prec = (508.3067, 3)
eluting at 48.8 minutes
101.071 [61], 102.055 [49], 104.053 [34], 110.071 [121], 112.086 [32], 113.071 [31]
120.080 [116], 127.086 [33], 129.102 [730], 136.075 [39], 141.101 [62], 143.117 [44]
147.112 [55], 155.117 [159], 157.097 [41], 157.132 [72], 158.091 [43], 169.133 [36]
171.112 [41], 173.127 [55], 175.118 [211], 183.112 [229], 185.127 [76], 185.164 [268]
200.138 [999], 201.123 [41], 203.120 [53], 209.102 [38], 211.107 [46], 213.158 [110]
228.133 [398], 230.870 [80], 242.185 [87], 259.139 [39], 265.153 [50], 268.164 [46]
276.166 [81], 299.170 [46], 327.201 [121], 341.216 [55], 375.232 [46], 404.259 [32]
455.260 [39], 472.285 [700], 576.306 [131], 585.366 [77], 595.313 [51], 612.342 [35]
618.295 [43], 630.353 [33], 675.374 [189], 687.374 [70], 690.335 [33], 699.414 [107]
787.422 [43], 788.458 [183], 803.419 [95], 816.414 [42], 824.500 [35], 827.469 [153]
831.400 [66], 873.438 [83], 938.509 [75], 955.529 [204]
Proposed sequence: NLVLKQQNLPVTR (confidence 99%)
Formula: C67H119N21O19
Explained intensity: 56%
Cleavages seen: 10 of 12
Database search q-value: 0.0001
Source protein: Sec1 family domain-containing protein 1 (SCFD1, Q8WVM8)
Position in protein: 537-549
Protein's organism: Homo sapiens
What each peak is: 101.071 -> imm(Q) | 112.086 -> imm(R-NH3) | 158.091 -> y1-NH3 | 173.127 -> int VT-CO | 175.118 -> y1 | 183.112 -> int VT-H2O | 185.164 -> int LV-CO | 200.138 -> a2 | 201.123 -> int VT | 211.107 -> b2-NH3 | 213.158 -> int LV | 228.133 -> b2 | 242.185 -> int LK | 259.139 -> y2-NH3 | 276.166 -> y2 | 327.201 -> b3 | 375.232 -> y3 | 455.260 -> y4-NH3 | 472.285 -> y4 | 585.366 -> y5 | 699.414 -> y6 | 824.500 -> b7 | 827.469 -> y7 | 955.529 -> y8

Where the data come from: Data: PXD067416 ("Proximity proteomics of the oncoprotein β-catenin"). Material from Homo sapiens was analysed. Conditions of this sample: strain: HEK293T; material: cells, streptavidin pull-down of biotinylated proteins; treatment: biotin; dose: 500 µM biotin; time: 3 h biotin labelling; medium: DMEM with 10% fetal bovine serum. Protease: trypsin. Peptides were fragmented with HCD and the spectra were recorded on LTQ Orbitrap Velos.